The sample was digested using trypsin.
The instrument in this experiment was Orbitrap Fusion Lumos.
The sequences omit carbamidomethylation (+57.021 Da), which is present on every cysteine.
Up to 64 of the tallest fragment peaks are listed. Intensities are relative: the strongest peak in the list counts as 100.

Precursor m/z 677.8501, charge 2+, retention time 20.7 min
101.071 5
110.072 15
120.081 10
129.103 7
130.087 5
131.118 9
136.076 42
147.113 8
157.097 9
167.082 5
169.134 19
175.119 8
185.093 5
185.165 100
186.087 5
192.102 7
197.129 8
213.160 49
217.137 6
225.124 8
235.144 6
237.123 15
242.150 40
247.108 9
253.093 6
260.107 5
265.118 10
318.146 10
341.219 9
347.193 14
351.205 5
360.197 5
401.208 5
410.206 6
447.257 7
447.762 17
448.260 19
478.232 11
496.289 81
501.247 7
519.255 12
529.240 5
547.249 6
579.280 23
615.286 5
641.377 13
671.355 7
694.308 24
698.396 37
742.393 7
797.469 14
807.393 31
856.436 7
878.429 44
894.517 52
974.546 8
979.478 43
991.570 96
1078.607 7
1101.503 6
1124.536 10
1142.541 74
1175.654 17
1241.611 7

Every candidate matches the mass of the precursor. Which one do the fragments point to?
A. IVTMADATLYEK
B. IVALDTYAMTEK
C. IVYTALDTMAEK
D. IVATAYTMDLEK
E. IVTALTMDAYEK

Best fit: C

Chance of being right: 99%
Ions assigned:
| m/z | ion |
|---|---|
| 185.165 | a2 |
| 1142.541 | y10 |
| 213.160 | b2 |
| 878.429 | y8 |
| 979.478 | y9 |
| 136.076 | imm(Y) |
| 807.393 | y7 |
| 694.308 | y6 |
| 579.280 | y5 |
| 237.123 | int YT-CO |
| 347.193 | y3 |
| 478.232 | y4 |
| 265.118 | int YT |
| 1124.536 | y10-H2O |
| 247.108 | int YT-H2O |
| 147.113 | y1 |
| 1241.611 | y11 |
| 129.103 | y1-H2O |
| 130.087 | y1-NH3 |
Another precursor seems to contribute: LQVAAGMANPSPPVGPALGQR/3 at m/z 677.70, with y1 175.119, b2 242.150, b3 341.219, y3 360.197, y6 641.377, b7 671.355, y7 698.396, b8 742.393, y8 797.469, b9 856.436, y9 894.517, y10 991.570, y11 1078.607, y12 1175.654